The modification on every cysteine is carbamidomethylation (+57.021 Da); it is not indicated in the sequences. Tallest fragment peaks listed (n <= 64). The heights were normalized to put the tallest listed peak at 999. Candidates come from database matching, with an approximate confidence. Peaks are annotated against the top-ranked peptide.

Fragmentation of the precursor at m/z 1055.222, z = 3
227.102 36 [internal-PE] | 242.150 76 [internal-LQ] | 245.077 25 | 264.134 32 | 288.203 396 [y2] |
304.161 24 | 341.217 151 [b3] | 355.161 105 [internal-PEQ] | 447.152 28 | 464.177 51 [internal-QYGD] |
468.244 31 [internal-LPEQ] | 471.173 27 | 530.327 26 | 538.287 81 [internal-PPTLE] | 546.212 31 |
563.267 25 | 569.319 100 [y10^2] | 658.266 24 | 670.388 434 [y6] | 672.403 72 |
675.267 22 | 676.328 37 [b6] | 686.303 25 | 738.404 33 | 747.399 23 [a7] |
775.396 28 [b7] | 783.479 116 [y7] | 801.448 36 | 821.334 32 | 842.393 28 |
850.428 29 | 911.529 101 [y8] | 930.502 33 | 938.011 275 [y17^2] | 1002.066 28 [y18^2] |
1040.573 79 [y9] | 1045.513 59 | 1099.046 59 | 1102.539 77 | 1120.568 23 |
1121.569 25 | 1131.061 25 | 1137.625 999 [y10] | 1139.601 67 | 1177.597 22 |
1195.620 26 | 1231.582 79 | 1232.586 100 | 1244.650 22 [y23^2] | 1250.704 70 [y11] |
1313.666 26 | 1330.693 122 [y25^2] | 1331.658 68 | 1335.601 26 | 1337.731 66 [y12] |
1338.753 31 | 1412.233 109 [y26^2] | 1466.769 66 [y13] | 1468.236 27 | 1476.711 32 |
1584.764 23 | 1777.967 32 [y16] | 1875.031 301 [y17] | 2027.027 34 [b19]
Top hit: VLQYGDVEEGAKPPTLESLPEQLPVADIR
Chance of being right: 0.99
Molecular formula: C141H227N35O47; Theoretical neutral mass: 3162.6449 Da; Cleavages seen: 16 of 28; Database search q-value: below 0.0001; Order not shown by the fragments: V1-Q3, G5-D6, E8-A11, P14-L16, P24-D27, I28-R29

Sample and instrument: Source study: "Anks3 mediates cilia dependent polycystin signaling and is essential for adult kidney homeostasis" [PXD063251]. Sampled organism(s): Mus musculus. Sample details: strain: Pkd1 flox/flox; Pax8rtTA; TetOCre; material: primary kidney cell culture; extract: anti-Anks3 immunoprecipitate, 75 kDa gel band. Protein cleavage by trypsin. The experiment used Q Exactive Plus as its mass spectrometer.